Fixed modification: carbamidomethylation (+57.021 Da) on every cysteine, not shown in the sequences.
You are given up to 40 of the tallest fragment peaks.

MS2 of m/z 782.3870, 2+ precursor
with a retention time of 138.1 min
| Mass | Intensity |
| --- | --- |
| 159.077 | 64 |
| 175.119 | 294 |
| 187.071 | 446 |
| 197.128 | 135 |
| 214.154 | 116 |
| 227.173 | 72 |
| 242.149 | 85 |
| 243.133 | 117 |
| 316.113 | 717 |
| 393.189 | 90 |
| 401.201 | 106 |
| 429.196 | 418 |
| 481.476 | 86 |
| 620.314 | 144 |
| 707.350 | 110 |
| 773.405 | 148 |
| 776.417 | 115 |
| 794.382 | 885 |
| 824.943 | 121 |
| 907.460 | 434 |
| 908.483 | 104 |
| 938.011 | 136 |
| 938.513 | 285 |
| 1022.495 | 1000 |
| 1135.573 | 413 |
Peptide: ADELIDISSGAVSMR - 99%
Modifications: none
Chemical formula: C64H110N18O25S
Intensity explained: 80%
Backbone bonds with an ion: 10 of 14
Organism: Pseudomonas aeruginosa
Residues the ladder does not order: A1-D2, G10-V12, S13-M14
What each peak is: a2+ at 159.077, y1+ at 175.119, b2+ at 187.071, internal-LI at 227.173, internal-EL at 243.133, b3+ at 316.113, y3+ at 393.189, a4+ at 401.201, b4+ at 429.196, y6+ at 620.314, y7+ at 707.350, y8+ at 794.382, y9+ at 907.460, y10+ at 1022.495, y11+ at 1135.573

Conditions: The sample analysed here came from Pseudomonas aeruginosa PAO1. Sample conditions: material: cells; medium: M9 minimal medium; time: 16 h (mid-log phase). The proteins underwent trypsin digestion. Spectrometer: Q Exactive.